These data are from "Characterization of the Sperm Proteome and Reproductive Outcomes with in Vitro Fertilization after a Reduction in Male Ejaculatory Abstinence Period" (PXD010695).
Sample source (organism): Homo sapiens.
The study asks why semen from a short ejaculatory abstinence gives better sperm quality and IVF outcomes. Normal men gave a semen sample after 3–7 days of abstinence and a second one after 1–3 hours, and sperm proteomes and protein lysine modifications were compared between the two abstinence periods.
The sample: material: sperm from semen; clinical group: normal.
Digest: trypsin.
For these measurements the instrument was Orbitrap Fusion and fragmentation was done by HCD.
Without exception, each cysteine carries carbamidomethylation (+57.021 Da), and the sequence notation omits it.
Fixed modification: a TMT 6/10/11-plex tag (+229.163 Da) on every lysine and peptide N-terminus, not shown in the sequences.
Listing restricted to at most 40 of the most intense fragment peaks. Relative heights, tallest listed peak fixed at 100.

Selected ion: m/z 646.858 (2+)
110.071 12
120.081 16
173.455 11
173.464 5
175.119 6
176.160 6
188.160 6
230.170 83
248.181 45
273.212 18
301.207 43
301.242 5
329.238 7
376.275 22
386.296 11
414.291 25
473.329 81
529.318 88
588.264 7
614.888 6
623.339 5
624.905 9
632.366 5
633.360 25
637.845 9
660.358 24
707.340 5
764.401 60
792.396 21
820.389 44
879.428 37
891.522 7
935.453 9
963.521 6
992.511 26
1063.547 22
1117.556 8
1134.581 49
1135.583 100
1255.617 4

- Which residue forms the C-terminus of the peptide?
  Lysine (K)

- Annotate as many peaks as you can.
  376.275: y1 | 473.329: y2 | 633.360: y3 | 764.401: y4 | 879.428: y5 | 992.511: y6 | 301.207: b1 | 414.291: b2 | 529.318: b3 | 660.358: b4 | 820.389: b5 | 273.212: a1 | 386.296: a2 | 632.366: a4 | 792.396: a5 | 230.170: whole tag

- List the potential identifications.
  AIDMCPK (0.99)

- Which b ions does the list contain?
  b1, b2, b3, b4 and b5.